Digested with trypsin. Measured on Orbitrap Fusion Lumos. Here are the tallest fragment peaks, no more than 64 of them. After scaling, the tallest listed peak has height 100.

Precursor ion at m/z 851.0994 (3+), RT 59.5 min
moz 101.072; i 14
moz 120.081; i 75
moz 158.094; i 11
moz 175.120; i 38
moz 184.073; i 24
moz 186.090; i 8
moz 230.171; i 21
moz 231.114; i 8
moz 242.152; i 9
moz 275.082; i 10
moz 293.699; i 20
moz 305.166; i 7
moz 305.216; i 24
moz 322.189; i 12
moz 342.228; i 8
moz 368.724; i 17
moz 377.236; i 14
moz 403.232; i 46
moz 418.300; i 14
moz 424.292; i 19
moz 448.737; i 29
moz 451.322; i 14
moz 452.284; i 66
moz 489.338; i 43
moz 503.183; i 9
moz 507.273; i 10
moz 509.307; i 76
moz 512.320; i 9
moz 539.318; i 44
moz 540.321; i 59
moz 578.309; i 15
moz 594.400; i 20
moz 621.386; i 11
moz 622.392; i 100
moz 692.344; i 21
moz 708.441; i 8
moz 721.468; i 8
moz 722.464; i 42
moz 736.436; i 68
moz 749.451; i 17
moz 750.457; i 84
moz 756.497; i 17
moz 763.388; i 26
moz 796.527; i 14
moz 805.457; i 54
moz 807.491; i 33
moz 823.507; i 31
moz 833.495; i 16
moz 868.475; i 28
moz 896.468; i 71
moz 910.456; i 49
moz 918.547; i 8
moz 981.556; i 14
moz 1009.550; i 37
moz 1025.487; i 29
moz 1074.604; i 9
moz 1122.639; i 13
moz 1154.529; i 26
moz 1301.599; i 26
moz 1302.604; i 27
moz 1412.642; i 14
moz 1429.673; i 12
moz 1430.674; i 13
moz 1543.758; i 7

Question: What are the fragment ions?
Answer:
| m/z | ion |
|---|---|
| 101.072 | imm. Q |
| 120.081 | imm. F |
| 158.094 | y1-NH3 |
| 175.120 | y1 |
| 186.090 | int(AN) |
| 242.152 | int(IQ) |
| 275.082 | int(NC(cam)) |
| 305.166 | y2-NH3 |
| 305.216 | intact tag |
| 322.189 | y2 |
| 424.292 | a1 |
| 452.284 | b1 |
| 507.273 | y4 |
| 509.307 | b2 |
| 578.309 | y5 |
| 594.400 | a3 |
| 622.392 | b3 |
| 692.344 | y6 |
| 708.441 | a4 |
| 736.436 | b4 |
| 763.388 | y7 |
| 868.475 | a5 |
| 896.468 | b5 |
| 910.456 | y8 |
| 981.556 | a6 |
| 1009.550 | b6 |
| 1025.487 | y9 |
| 1122.639 | b7 |
| 1154.529 | y10 |
| 1301.599 | y11 |
| 1302.604 | y11 isotope |
| 1412.642 | y12-NH3 |
| 1429.673 | y12 |
| 1430.674 | y12 isotope |

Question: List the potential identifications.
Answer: (tmtpro)-FGINC(cam)LIQFEDFANANAFR
Reliability: near certain